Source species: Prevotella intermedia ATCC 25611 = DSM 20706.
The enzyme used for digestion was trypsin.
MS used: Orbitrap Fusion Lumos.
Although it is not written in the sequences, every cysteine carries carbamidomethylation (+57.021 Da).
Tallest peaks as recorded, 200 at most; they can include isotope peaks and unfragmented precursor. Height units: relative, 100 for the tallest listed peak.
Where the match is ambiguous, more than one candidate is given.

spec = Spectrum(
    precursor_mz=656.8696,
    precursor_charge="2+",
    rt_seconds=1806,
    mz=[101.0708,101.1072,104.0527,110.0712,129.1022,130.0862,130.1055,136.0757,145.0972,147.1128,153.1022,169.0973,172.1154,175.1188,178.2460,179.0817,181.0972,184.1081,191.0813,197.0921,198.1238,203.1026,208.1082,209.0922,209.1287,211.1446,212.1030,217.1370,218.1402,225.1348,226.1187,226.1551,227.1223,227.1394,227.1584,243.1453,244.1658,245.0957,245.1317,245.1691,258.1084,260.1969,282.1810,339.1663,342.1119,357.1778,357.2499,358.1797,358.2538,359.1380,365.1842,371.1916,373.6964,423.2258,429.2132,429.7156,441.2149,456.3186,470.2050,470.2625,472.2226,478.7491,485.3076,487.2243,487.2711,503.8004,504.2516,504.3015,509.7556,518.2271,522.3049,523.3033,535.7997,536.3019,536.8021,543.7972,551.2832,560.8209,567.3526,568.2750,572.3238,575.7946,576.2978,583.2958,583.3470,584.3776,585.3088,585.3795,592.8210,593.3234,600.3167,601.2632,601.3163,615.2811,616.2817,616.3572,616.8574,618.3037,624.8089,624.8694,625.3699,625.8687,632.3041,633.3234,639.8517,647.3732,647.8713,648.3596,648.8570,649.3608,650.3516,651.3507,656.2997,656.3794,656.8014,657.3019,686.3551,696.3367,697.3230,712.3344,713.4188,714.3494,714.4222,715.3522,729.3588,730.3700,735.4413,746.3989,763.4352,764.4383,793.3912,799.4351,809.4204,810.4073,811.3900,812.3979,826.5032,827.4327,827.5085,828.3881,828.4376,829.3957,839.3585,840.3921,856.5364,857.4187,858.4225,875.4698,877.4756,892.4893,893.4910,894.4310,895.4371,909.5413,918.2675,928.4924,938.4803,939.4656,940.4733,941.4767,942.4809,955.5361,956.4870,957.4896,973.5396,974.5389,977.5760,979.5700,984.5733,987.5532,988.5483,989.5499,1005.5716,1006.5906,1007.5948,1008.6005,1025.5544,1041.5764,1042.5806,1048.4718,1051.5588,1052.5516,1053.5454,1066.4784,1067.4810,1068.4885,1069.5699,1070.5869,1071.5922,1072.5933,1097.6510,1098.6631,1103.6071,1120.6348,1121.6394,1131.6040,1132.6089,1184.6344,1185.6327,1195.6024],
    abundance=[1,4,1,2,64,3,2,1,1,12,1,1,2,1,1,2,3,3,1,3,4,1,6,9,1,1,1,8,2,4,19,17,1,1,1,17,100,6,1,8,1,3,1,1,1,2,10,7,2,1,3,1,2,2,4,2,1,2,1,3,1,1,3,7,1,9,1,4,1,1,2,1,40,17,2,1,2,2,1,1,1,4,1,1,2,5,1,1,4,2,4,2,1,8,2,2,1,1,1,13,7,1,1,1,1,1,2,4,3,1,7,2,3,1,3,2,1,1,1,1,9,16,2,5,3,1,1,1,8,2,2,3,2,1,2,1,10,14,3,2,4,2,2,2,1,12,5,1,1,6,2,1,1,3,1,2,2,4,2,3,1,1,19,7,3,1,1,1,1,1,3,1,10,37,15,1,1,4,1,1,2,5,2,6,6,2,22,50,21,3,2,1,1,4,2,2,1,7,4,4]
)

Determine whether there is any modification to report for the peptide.
The answer is yes: oxidation on M4.

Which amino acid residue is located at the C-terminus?
Lysine, written K.

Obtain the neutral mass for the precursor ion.
It is 1311.725 Da, since (m/z − 1.00728) × 2 gives that value.

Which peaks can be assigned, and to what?
| m/z | ion |
|---|---|
| 147.1128 | y1 +K |
| 244.1658 | y2 +P |
| 357.2499 | y3 +L |
| 456.3186 | y4 +V |
| 584.3776 | y5 +Q |
| 713.4188 | y6 +E |
| 826.5032 | y7 +I |
| 973.5396 | y8 +M(ox) |
| 487.2711 | y8^2 |
| 1070.5869 | y9 +P |
| 535.7997 | y9^2 |
| 1184.6344 | y10 +N |
| 592.8210 | y10^2 |
| 243.1453 | b2 +KN |
| 600.3167 | b5 +PM(ox)I |
| 729.3588 | b6 +E |
| 365.1842 | b6^2 |
| 857.4187 | b7 +Q |
| 429.2132 | b7^2 |
| 956.4870 | b8 +V |
| 478.7491 | b8^2 |
| 1069.5699 | b9 +L |
| 129.1022 | y1-18 |
| 130.0862 | y1-17 |
| 226.1551 | y2-18 |
| 227.1394 | y2-17 |
| 567.3526 | y5-17 |
| 909.5413 | y8-64 |
| 955.5361 | y8-18 |
| 1006.5906 | y9-64 |
| 503.8004 | y9-64^2 |
| 1120.6348 | y10-64 |
| 560.8209 | y10-64^2 |
| 225.1348 | b2-18 |
| 226.1187 | b2-17 |
| 470.2050 | b4-17 |
| 583.2958 | b5-17 |
| 712.3344 | b6-17 |
| 840.3921 | b7-17 |
| 892.4893 | b8-64 |
| 938.4803 | b8-18 |
| 939.4656 | b8-17 |
| 1005.5716 | b9-64 |
| 1051.5588 | b9-18 |
| 1052.5516 | b9-17 |
| 101.1072 | a1 |
| 572.3238 | a5 |
| 928.4924 | a8 |
| 1041.5764 | a9 |
| 624.8694 | prec-64^2 |
| 648.3596 | prec-17^2 |
| 184.1081 | internal NP-28 |
| 211.1446 | internal LP |
| 212.1030 | internal NP |
| 245.0957 | internal PM(ox) |
| 258.1084 | internal EQ |
| 339.1663 | internal EQV-18 |
| 357.1778 | internal EQV |
| 358.1797 | internal PM(ox)I |
| 359.1380 | internal NPM(ox) |
| 371.1916 | internal IEQ |
| 470.2625 | internal IEQV |
| 472.2226 | internal NPM(ox)I |
| 487.2243 | internal PM(ox)IE |
| 518.2271 | internal M(ox)IEQ |
| 615.2811 | internal PM(ox)IEQ |
| 714.3494 | internal PM(ox)IEQV |
| 101.0708 | Q immonium |
| 104.0527 | M immonium |
| 130.1055 | y1-18 isotope |
| 227.1223 | b2-17 isotope |
| 227.1584 | y2-18 isotope |
| 245.1691 | y2 isotope |
| 358.2538 | y3 isotope |
| 429.7156 | b7^2 isotope |
| 504.3015 | y9-64^2 isotope |
| 536.3019 | y9^2 isotope |
| 536.8021 | y9^2 2nd isotope |
| 585.3795 | y5 isotope |
| 593.3234 | y10^2 isotope |
| 601.3163 | b5 isotope |
| 616.2817 | internal PM(ox)IEQ isotope |
| 625.3699 | prec-64^2 isotope |
| 625.8687 | prec-64^2 2nd isotope |
| 648.8570 | prec-17^2 isotope |
| 649.3608 | prec-17^2 2nd isotope |
| 714.4222 | y6 isotope |
| 715.3522 | internal PM(ox)IEQV isotope |
| 827.5085 | y7 isotope |
| 858.4225 | b7 isotope |
| 893.4910 | b8-64 isotope |
| 940.4733 | b8-17 isotope |
| 957.4896 | b8 isotope |
| 974.5389 | y8 isotope |
| 1007.5948 | y9-64 isotope |
| 1008.6005 | y9-64 2nd isotope |
| 1042.5806 | a9 isotope |
| 1071.5922 | y9 isotope |
| 1072.5933 | y9 2nd isotope |
| 1121.6394 | y10-64 isotope |
| 1185.6327 | y10 isotope |

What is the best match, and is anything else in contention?
KNPM(ox)IEQVLPK (confidence 99%)